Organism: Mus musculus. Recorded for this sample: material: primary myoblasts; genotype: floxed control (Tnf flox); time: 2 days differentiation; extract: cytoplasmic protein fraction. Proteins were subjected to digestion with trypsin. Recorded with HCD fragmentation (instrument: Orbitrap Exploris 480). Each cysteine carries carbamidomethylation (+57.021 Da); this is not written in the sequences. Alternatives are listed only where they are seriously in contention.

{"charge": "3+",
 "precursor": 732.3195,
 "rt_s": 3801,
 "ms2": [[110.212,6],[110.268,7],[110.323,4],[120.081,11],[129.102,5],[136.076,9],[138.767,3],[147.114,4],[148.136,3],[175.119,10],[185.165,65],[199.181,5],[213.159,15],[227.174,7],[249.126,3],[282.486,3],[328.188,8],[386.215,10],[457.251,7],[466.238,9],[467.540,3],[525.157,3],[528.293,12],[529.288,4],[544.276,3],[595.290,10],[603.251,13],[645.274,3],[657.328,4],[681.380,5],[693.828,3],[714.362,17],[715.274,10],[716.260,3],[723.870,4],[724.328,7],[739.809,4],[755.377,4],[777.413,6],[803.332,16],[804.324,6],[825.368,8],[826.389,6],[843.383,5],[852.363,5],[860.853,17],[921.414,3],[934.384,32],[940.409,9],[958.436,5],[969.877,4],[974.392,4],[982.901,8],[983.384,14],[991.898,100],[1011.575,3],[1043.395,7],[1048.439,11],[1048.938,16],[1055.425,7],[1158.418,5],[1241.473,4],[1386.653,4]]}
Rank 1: VIDFDENTALDDTEEGSFR and a sodium ion in place of a proton (+21.982 Da), position not fixed by the fragments - very likely, 90%
Source protein: Reticulocalbin-2 (Rcn2, Q8BP92); Residues: 133-151; Species: Mus musculus; Observed mass: 2193.937 Da
Interpreted peaks:
120.081: Imm-F
175.119: y1
185.165: a2
213.159: b2
328.188: b3
457.251: b4-H2O
466.238: y4
595.290: y5
724.328: y6
803.332: y14^2+
825.368: y7
860.853: y15^2+
934.384: y16^2+
940.409: y8
982.901: y17-H2O^2+
983.384: y17-NH3^2+
991.898: y17^2+
1048.439: y18^2+
1048.938: y18^2+ M+1
1055.425: y9